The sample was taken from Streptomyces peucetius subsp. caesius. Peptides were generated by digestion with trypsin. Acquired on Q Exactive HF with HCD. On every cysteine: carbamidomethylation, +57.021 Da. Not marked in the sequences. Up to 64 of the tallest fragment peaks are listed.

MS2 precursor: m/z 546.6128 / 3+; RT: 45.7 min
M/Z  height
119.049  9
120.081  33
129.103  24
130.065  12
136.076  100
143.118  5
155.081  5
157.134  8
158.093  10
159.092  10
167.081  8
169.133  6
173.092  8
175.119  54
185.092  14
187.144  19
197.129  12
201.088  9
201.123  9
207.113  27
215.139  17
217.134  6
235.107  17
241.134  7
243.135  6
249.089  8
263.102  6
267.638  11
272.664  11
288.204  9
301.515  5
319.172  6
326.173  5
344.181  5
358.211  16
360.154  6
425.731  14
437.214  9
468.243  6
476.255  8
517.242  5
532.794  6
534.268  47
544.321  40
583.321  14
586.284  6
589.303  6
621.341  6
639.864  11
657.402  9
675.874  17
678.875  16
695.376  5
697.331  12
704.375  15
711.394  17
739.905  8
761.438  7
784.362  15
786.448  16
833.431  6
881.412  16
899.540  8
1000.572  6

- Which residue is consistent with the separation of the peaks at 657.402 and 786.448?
  A residue mass of 129.043, that of glutamate (E), matches the observed gap of 129.046.

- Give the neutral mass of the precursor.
  Computed: 1636.817 Da. Method: (m/z − 1.00728) × 3.

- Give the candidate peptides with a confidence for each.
  M[Oxidation]EFDVTIEIPKGSR, 99%

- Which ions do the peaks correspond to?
  Imm-F: 120.08
y1-17: 158.09
y1: 175.12
a2: 249.09
y5^2: 272.66
y3: 319.17
internal-TIE-18: 326.17
internal-TIE: 344.18
b3-64: 360.15
y5: 544.32
y6: 657.40
y7: 786.45
y8: 899.54
y9: 1000.57